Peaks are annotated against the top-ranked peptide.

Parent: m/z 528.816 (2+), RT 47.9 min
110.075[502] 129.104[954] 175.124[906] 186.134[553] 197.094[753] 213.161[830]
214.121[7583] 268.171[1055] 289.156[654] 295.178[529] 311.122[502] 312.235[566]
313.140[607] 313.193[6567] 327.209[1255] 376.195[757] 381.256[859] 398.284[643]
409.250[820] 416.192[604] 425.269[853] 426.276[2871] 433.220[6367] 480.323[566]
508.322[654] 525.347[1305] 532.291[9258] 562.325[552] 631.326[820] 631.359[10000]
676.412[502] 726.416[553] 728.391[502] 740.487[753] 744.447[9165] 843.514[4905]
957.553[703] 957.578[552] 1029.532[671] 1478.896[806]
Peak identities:
y1 175.124
b2-17 197.094
internal VL 213.161
b2 214.121
b3-18 295.178
b3 313.193
internal NVL 327.209
y4 376.195
a4 398.284
b4-17 409.250
y5-17 416.192
b4 426.276
y5 433.220
b5-17 508.322
b5 525.347
y6 532.291
y7 631.359
y8 744.447
y9 843.514
y10 957.553
Peptide candidates:
#1 VNVLVVGSGGR: almost certain
Mods: none; Molecular formula: C45H81N15O14; Calculated monoisotopic mass: 1055.6087 Da; Share of listed intensity explained: 83%; Bond coverage: 8 of 10; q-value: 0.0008; From protein: phosphoribosylamine--glycine ligase (CHLRE_18g749497v5, A0A2K3CNK2); Position in protein: 33-43; Organism: Chlamydomonas reinhardtii

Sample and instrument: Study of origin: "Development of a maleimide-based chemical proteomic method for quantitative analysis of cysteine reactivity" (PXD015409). The material is from Chlamydomonas reinhardtii. The sample: strain: CC-2895 6145c mt-; genotype: wild type; material: cells; medium: Tris-acetate-phosphate (TAP); time: mid-log phase; treatment: N-propargylmaleimide labelling. Proteolysis was carried out with trypsin. Mass spectrometer used: TripleTOF 5600.